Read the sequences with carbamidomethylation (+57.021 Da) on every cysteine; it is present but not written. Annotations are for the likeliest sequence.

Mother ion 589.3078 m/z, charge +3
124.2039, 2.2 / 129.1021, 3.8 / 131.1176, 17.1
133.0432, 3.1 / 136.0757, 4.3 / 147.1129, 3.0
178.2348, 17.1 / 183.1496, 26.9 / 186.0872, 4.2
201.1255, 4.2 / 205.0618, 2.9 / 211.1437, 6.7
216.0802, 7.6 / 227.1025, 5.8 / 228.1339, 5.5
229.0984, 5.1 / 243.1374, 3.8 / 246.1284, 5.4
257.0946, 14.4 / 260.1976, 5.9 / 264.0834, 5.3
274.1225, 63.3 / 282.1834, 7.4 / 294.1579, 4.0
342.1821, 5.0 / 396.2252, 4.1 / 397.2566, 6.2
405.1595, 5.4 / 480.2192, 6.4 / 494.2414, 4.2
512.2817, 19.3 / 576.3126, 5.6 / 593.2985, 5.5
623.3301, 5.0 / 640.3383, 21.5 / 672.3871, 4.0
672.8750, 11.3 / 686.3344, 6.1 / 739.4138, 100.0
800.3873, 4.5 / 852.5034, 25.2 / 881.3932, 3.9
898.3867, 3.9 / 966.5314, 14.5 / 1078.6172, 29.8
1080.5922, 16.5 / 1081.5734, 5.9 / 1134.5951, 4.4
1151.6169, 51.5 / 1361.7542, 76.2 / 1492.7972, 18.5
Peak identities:
ion	m/z
y1	147.11
y2	260.20
y3	397.26
y4	512.28
y5	640.34
y6	739.41
y7	852.50
y8	966.53
y9	1080.59
y10	1151.62
y10++	576.31
y12	1361.75
y13	1492.80
b2	274.12
b3	405.16
b6	686.33
b7	800.39
y1-H2O	129.10
y10-NH3	1134.60
y12-H2O++	672.39
y12-NH3++	672.88
a2	246.13
internal PI-CO	183.15
internal AN	186.09
internal PI	211.14
internal NI	228.13
internal MP	229.10
internal PIA	282.18
internal MPI	342.18
internal PIAN	396.23
internal VQDH	480.22
Imm-C(cam)	133.04
Proposed peptide: ICMPIANNIVQDHLK - secure
Modifications: only the fixed ones; Chemical formula: C76H128N22O22S2; Calculated mass: 1764.9015 Da; Precursor error: +0.0 ppm; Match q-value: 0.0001; Protein: Protein zwilch (LOC113496621, A0A7E5VTM9); Location: 616-630

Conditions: Species in the dataset: Spodoptera frugiperda and Trichoplusia ni. Sample details: strain: High Five; material: cells; extract: tryptic peptides, high pH reversed-phase prefractionated; method: MaxQuant Andromeda peak list, HCD FTMS. Digest: trypsin. Processing: isotope clusters collapsed and converted to charge 1; other peaks left as measured.